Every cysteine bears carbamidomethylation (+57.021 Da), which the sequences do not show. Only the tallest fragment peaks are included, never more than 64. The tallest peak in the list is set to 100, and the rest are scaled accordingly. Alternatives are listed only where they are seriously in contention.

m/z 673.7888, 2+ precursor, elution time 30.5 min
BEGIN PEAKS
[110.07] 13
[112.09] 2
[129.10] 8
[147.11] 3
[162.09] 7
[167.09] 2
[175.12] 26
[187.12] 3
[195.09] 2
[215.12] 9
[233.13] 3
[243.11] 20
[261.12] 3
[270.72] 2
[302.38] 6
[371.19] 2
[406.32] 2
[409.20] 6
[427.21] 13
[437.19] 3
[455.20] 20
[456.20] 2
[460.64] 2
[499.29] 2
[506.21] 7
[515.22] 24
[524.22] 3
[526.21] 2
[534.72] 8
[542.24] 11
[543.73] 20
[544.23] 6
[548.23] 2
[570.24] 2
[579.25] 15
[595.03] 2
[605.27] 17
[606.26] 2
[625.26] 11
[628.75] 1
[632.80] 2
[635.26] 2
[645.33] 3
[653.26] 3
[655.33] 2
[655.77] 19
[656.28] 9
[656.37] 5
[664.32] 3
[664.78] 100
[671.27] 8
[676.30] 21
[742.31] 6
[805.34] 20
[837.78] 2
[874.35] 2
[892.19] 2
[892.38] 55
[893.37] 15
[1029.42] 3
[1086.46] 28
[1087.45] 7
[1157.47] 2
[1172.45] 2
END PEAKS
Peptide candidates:
1. [+42.0106]-FAGHSEAGGGSGDR (prob. 0.99)
Precursor error: -1.2 ppm; Protein match: Serine/threonine-protein kinase PAK 4 (PAK4, O96013); Organism: Homo sapiens; Precursor neutral mass: 1345.563 Da; Residues whose order the peaks leave open: G9-D13
Assignments: 664.78 = precursor-H2O++; 892.38 = y10+; 1086.46 = y12+; 175.12 = y1+; 515.22 = y11++; 676.30 = y8+; 543.73 = y12++; 243.11 = b2-H2O+; 805.34 = y9+; 455.20 = b4+; 605.27 = y7+; 579.25 = y13++; 110.07 = Imm-H; 427.21 = a4+; 542.24 = b5+; 534.72 = y12-H2O++; 671.27 = b6+; 162.09 = a1+; 506.21 = y11-H2O++; 742.31 = b7+; 233.13 = a2+; 261.12 = b2+; 437.19 = b4-H2O+; 1029.42 = y11+; 653.26 = b6-H2O+; 524.22 = b5-H2O+; 1172.45 = b13+; 548.23 = y6+; 1157.47 = y13+; 570.24 = y13-H2O++; 167.09 = internal-GH-CO; 874.35 = y10-H2O+; 195.09 = internal-GH; 112.09 = Imm-R-NH3

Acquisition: Organism of origin: Homo sapiens. The sample: material: cultured breast cancer cells. Digestion: trypsin. Frag. method: HCD.